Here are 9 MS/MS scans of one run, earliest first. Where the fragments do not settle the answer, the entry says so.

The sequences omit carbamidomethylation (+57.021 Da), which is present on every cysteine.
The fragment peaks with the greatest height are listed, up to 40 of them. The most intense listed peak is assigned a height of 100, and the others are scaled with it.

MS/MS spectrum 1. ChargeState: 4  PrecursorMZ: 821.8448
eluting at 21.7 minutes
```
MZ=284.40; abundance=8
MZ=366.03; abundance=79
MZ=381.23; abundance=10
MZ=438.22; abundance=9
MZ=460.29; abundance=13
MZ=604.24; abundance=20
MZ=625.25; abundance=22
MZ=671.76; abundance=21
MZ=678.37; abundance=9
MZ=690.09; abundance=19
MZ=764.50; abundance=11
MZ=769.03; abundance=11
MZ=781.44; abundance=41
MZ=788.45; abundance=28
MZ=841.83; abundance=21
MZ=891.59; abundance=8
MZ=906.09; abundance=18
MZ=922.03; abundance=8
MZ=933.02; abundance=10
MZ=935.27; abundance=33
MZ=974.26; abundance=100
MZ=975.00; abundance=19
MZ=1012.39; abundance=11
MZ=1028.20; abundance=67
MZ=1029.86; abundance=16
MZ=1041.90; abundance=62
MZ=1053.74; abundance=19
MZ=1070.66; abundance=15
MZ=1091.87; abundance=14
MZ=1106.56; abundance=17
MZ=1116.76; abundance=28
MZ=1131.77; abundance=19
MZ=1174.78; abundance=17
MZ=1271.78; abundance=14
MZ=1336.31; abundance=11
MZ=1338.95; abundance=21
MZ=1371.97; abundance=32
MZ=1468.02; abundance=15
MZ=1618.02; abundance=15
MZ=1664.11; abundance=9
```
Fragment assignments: none
Proposed peptide: no peptide assigned

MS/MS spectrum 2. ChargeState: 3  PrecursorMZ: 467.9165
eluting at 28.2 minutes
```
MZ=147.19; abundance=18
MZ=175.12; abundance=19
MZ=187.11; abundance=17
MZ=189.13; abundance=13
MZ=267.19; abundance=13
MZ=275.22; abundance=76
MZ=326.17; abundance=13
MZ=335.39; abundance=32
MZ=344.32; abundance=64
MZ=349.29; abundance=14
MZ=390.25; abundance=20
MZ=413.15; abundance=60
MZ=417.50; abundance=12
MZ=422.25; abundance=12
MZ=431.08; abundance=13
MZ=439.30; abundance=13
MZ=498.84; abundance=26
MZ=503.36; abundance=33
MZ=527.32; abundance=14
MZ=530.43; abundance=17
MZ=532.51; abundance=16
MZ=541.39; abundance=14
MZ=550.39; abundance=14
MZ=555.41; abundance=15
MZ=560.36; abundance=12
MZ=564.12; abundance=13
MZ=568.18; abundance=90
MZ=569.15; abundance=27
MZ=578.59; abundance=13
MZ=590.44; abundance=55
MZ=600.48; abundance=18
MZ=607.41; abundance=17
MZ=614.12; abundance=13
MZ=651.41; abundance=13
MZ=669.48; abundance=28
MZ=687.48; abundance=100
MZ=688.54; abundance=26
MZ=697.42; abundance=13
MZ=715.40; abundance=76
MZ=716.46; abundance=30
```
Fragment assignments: {"y(1)": 147.19, "y(2)": 275.22, "y(3)": 390.25, "y(4)": 503.36, "y(5)": 590.44, "y(6)": 687.48, "y(6)(2+)": 344.32, "y(10)(2+)": 607.41, "b(2)": 189.13, "b(3)": 326.17, "b(5)": 568.18, "b(6)": 715.40, "y(6)-18": 669.48, "b(5)-18": 550.39, "b(6)-18": 697.42, "b(6)-18(2+)": 349.29, "b(10)-18(2+)": 555.41, "b(5) 13C": 569.15, "y(6) 13C": 688.54, "b(6) 13C": 716.46}
Proposed peptide: TSHEIFPSLDKK
Probability correct: 99%

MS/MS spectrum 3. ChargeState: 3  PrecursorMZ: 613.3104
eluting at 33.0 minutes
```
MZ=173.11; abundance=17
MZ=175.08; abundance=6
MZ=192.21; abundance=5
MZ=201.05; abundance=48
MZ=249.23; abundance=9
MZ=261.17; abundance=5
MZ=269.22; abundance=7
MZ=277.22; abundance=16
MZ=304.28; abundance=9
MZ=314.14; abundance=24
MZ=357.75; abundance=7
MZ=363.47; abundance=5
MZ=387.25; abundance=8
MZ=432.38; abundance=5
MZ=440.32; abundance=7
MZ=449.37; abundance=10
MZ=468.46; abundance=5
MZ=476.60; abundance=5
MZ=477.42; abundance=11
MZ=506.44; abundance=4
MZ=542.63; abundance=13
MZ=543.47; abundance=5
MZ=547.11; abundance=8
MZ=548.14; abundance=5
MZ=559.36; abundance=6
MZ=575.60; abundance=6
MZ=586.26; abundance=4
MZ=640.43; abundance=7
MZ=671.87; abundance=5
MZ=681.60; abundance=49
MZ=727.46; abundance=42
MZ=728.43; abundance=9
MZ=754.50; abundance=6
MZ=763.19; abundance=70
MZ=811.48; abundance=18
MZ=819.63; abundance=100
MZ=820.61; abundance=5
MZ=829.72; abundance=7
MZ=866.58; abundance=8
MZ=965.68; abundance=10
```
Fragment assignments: {"y(1)": 175.08, "y(3)": 387.25, "y(7)": 727.46, "y(10)(2+)": 542.63, "y(12)(2+)": 681.60, "y(13)(2+)": 763.19, "y(14)(2+)": 819.63, "b(2)": 201.05, "b(3)": 314.14, "b(4)": 477.42, "b(5)": 640.43, "b(6)": 754.50, "y(4)-18": 468.46, "y(8)-17": 866.58, "a(2)": 173.11, "a(4)": 449.37, "y(7) 13C": 728.43}
Proposed peptide: TVIYYNSNRPSGVPDR
Probability correct: 98%

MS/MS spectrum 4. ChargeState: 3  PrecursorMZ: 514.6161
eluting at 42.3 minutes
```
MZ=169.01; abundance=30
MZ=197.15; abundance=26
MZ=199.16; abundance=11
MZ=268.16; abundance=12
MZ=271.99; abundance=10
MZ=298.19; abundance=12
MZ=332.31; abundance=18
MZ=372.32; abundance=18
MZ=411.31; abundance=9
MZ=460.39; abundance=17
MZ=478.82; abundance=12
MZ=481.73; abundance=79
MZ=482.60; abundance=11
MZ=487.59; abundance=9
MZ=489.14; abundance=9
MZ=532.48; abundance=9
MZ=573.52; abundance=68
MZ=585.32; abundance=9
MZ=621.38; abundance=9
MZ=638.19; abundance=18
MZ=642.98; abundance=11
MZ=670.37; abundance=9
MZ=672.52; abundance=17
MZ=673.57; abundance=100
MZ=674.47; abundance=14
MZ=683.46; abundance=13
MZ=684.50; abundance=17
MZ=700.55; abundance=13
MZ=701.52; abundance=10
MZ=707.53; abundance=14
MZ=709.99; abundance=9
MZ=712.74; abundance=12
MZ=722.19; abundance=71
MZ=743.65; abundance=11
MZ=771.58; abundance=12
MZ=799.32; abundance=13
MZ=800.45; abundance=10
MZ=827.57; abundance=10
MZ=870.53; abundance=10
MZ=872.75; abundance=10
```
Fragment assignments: {"y(3)": 332.31, "y(4)": 460.39, "y(6)": 672.52, "y(7)": 743.65, "y(7)(2+)": 372.32, "y(8)": 872.75, "y(11)(2+)": 638.19, "y(12)(2+)": 673.57, "y(13)(2+)": 722.19, "y(13)(3+)": 481.73, "b(2)": 197.15, "b(3)": 268.16, "b(6)": 670.37, "b(7)": 799.32, "b(8)": 870.53, "y(5) or y(10)(2+)": 573.52}
Proposed peptide: VPAELCEAVLKGQK
Probability correct: 99%

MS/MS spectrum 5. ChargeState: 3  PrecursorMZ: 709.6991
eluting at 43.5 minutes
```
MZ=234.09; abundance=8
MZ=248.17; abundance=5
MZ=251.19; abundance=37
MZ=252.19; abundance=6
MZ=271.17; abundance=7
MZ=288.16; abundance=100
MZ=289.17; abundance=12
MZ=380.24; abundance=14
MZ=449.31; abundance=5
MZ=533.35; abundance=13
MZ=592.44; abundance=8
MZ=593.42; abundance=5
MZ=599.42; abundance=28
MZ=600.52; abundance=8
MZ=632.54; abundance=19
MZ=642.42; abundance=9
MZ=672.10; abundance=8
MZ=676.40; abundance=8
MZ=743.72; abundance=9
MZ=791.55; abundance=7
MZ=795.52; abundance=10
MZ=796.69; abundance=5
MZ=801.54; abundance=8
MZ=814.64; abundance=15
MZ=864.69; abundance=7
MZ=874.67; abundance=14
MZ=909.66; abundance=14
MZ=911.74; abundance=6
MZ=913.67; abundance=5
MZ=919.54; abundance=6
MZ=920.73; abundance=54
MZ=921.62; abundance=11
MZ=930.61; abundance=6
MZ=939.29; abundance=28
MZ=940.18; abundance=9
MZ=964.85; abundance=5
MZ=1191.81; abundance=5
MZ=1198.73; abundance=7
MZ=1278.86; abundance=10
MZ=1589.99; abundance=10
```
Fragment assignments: {"y(2)": 288.16, "y(5)": 599.42, "y(7)": 801.54, "y(13)(2+)": 743.72, "y(15)(2+)": 874.67, "y(16)(2+)": 939.29, "y(17)(3+)": 672.10, "b(2)": 251.19, "b(3)": 380.24, "b(5)": 642.42, "b(14)(2+)": 814.64, "b(16)(2+)": 920.73, "y(2)-17": 271.17, "y(8)-17": 913.67}
Proposed peptide: LHEFDGKTRLESDVPDLR
Probability correct: 99%

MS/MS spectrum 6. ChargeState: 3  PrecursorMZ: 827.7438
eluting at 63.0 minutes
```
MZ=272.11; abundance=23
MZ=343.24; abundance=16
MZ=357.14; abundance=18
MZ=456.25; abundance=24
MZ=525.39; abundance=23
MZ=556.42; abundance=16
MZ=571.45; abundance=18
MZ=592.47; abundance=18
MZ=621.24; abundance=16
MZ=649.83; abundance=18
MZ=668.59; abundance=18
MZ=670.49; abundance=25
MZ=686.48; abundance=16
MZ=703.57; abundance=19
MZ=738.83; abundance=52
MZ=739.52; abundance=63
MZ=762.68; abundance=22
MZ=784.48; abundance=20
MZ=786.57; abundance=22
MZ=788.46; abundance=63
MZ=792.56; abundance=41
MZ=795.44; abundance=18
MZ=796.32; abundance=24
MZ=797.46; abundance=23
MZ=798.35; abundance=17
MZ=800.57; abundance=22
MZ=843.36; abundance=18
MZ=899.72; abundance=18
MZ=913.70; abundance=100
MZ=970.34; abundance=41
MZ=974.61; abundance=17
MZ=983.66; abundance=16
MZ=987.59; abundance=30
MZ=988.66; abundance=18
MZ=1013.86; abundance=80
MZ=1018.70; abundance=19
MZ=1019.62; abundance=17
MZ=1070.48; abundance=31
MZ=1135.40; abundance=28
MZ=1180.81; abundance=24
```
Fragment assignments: {"y(2)": 272.11, "y(6)": 792.56, "y(9)": 1135.40, "y(12)(2+)": 738.83, "y(13)(2+)": 788.46, "y(15)(2+)": 913.70, "y(16)(2+)": 970.34, "y(17)(2+)": 1013.86, "y(18)(2+)": 1070.48, "b(3)": 343.24, "b(4)": 456.25, "b(5)-18": 525.39, "b(9)-18": 987.59, "b(9)-18 13C": 988.66}
Proposed peptide: VNELSLYSVPEDQSKYVEEPR
Probability correct: 90%

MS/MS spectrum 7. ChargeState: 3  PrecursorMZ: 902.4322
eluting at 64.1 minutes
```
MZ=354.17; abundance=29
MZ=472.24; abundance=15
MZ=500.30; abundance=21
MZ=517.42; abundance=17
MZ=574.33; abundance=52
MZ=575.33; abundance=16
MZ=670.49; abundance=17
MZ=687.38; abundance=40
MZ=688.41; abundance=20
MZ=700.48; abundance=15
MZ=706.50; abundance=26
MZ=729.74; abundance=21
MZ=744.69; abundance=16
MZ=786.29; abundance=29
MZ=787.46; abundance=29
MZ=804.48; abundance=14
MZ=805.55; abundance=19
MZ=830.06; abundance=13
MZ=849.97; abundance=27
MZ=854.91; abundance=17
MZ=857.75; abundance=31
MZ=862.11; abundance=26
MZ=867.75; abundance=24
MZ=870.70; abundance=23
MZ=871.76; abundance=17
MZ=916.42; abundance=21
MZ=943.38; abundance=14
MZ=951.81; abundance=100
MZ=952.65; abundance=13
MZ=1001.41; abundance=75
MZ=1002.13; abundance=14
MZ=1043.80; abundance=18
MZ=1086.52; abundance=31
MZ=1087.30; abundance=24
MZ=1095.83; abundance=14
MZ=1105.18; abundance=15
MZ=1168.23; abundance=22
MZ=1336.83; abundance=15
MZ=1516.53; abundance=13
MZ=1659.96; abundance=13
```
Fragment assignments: {"y(6)": 706.50, "y(14)(2+)": 729.74, "y(18)(2+)": 916.42, "y(19)(2+)": 951.81, "y(20)(2+)": 1001.41, "y(22)(2+)": 1086.52, "b(8)": 804.48, "b(6)-18": 574.33, "b(7)-18": 687.38, "b(8)-18": 786.29, "b(8)-17": 787.46, "b(4)-18 or y(6)(2+)": 354.17, "b(6)-18 13C": 575.33, "b(7)-18 13C": 688.41}
Proposed peptide: EGGQYGLVAACAAGGQGHAMIVEAYPK
Probability correct: 90%

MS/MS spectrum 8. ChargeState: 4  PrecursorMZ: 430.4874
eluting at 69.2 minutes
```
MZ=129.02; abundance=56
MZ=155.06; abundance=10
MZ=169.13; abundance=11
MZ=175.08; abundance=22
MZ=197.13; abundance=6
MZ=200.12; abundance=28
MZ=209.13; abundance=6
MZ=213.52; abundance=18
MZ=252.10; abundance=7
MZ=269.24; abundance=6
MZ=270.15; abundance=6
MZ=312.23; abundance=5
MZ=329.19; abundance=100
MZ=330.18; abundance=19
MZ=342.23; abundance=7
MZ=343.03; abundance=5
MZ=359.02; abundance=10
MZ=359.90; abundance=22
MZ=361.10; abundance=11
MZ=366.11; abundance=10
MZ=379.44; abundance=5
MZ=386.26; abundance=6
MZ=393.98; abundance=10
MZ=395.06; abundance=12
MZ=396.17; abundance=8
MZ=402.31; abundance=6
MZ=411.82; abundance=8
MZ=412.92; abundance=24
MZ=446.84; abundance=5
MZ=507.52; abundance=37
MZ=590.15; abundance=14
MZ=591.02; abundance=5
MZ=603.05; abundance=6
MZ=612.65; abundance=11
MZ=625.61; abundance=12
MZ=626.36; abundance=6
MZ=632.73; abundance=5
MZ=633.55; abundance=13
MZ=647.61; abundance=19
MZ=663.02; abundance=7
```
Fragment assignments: none
Proposed peptide: unassigned

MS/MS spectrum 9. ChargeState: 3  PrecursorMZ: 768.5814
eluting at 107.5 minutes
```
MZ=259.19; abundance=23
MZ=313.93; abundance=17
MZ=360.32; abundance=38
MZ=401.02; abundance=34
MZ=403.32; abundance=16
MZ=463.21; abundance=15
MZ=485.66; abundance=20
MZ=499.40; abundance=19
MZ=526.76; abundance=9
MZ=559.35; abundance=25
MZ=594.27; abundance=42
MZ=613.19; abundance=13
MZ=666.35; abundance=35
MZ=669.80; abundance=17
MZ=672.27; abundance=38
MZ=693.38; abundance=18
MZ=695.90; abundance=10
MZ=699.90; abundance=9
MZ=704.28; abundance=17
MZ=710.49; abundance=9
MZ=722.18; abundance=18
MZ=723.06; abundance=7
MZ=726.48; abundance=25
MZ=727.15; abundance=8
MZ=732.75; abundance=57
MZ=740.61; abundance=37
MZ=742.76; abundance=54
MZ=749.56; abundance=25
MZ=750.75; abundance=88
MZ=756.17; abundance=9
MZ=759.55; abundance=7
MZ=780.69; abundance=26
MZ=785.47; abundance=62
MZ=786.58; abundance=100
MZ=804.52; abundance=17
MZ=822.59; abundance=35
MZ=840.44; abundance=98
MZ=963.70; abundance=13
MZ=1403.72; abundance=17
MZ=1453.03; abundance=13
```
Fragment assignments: none
Proposed peptide: not identified

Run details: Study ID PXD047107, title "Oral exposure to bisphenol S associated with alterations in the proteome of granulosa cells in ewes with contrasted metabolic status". Sample: Ovis aries. The study examines how chronic oral bisphenol S exposure (0 or 50 µg/kg/day) affects the granulosa cell proteome of ewes on restricted or well-fed diets, in a 2x2 design with 4 pooled biological replicates per group. Granulosa cells lysed in SDS buffer; 50 µg protein run on SDS-PAGE, cut into 4 strips, in-gel reduced, alkylated, trypsin digested, C18 cleaned; nanoLC (C18, 90 min gradient) on LTQ Orbitrap Velos Pro, positive DDA top-20 CID. The sample: strain: Ile-de-France; material: granulosa cells from preovulatory follicles; fraction: gel band 3. The proteins underwent trypsin digestion. What were the spectra measured on? LTQ Orbitrap Velos. Fragment m/z values are accurate only to about 0.5.